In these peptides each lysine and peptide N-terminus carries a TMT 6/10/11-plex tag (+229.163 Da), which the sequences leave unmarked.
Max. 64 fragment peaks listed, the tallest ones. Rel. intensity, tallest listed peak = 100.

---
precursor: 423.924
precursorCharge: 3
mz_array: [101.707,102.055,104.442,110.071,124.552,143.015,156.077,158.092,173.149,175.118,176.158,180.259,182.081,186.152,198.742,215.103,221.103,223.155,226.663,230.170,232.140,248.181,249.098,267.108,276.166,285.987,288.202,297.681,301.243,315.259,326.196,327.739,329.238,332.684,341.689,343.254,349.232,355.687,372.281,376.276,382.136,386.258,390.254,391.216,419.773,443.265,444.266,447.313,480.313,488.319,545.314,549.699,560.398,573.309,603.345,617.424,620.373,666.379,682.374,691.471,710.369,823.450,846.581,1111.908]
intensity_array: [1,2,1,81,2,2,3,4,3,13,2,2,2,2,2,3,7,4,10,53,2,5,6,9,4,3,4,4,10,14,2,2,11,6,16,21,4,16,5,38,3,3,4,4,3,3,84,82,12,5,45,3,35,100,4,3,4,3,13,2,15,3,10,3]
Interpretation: VDEHLAK (confidence 0.98)
Modifications: only the fixed ones | Molecular formula: C51[13C]8H98N12[15N]2O16 | Matched intensity: 74% | Bond coverage: 6 of 6 | Measured neutral mass: 1268.750 Da | Order taken from the database: none
Fragment matches:
* 102.055 = Imm-E
* 110.071 = Imm-H
* 230.170 = cleaved tag
* 249.098 = EH-H2O internal
* 267.108 = EH internal
* 301.243 = a1
* 329.238 = b1
* 349.232 = y4++
* 355.687 = b4++
* 376.276 = y1
* 382.136 = DEH internal
* 444.266 = b2
* 447.313 = y2
* 545.314 = a3
* 560.398 = y3
* 573.309 = b3
* 682.374 = a4
* 710.369 = b4
* 823.450 = b5

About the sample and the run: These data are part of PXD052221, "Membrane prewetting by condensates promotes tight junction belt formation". The origin of the sample is Canis lupus familiaris. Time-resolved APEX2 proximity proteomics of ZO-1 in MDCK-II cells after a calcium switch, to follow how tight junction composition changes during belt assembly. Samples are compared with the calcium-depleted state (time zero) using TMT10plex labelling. Experimental condition: strain: MDCK-II. Protease for the digest: trypsin. Tandem mass spectra were obtained on Orbitrap Fusion Lumos.